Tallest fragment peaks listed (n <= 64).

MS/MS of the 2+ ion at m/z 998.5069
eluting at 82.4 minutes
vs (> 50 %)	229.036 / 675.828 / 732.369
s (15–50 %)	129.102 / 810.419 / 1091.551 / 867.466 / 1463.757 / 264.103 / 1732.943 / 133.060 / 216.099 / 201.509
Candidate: KFRSETITEEELVGLMN (confidence 90%)
Mass error: +0.5 ppm; Explained intensity: 53%; Bond coverage: 5 of 16; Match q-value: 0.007; From protein: Carbonyl reductase [NADPH] 1 (CBR1, P16152); Location: 157-173; Species: Homo sapiens
Marked peaks: y_1 (133.060), y_2 (264.103), b_11++ (675.828), b_12++ (732.369), b_14++ (810.419), b_12 (1463.757), b_15 (1732.943)

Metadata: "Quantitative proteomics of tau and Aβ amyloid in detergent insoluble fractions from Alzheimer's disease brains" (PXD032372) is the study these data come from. Source species: Homo sapiens. The digest was prepared with Lys-N. Acquisition: HCD on Orbitrap Eclipse.